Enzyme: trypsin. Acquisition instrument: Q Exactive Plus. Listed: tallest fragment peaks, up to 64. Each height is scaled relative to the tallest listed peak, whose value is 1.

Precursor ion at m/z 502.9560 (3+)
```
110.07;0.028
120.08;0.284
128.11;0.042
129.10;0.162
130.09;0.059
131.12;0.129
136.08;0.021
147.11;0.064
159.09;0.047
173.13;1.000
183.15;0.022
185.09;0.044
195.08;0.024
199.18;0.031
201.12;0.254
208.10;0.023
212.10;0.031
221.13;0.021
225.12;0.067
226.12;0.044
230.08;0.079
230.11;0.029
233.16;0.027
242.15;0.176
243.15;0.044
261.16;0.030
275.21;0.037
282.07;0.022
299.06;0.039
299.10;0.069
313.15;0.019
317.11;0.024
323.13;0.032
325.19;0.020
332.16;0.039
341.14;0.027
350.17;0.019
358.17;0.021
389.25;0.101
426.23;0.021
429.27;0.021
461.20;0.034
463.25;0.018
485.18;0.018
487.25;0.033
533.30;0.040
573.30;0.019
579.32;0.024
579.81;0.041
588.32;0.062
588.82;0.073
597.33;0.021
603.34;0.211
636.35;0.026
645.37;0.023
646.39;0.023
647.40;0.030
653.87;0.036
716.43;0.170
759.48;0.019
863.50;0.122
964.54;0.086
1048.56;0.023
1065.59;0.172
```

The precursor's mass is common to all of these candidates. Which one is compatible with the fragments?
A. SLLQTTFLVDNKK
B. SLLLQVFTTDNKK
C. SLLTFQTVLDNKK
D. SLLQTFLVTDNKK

A.

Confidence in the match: near certain
Matched peaks:
147.11  y1
275.21  y2
389.25  y3
603.34  y5
716.43  y6
863.50  y7
964.54  y8
1065.59  y9
533.30  y9^2+
597.33  y10^2+
653.87  y11^2+
201.12  b2
129.10  y1-H2O
130.09  y1-NH3
487.25  y4-NH3
1048.56  y9-NH3
588.32  y10-H2O^2+
588.82  y10-NH3^2+
173.13  a2
212.10  internal QT-H2O
230.08  internal DN
230.11  internal QT
233.16  internal FL-CO
242.15  internal LQ
243.15  internal NK
261.16  internal FL
332.16  internal TTF-H2O
350.17  internal TTF
358.17  internal DNK
463.25  internal TTFL
120.08  F immonium